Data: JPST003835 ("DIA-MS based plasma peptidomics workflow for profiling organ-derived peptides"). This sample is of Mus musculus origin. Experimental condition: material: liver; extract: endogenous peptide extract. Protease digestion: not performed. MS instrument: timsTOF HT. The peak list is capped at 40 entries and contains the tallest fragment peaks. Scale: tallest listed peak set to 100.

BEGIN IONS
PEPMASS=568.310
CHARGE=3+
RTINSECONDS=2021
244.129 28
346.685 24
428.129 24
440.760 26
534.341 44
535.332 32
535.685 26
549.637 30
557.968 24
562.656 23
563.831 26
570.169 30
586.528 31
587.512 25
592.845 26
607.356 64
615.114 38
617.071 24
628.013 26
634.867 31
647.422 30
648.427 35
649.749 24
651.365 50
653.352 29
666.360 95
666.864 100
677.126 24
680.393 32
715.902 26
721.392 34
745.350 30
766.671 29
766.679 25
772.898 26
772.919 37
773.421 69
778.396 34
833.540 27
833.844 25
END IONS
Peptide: GTNVM[Oxidation]DVHLLILHPQ (strong, 90%)
Modifications: oxidation on M5
Elemental formula: C75H123N21O22S
Share of listed intensity explained: 41%
From protein: Glycerate kinase (Glyctk, Q8QZY2)
Location: 509-523
Residues whose order the peaks leave open: G1-T2, V7-H8, I11-H13, P14-Q15
Peak identities: {"y2": 244.129, "y5": 607.356, "y7": 833.540, "y9^2+": 535.332, "y10^2+": 592.845, "y11^2+": 666.360, "y12^2+": 715.902, "y13^2+": 772.919, "b12-NH3^2+": 653.352, "b13-H2O^2+": 721.392, "y11^2+ iso1": 666.864, "y13^2+ iso1": 773.421}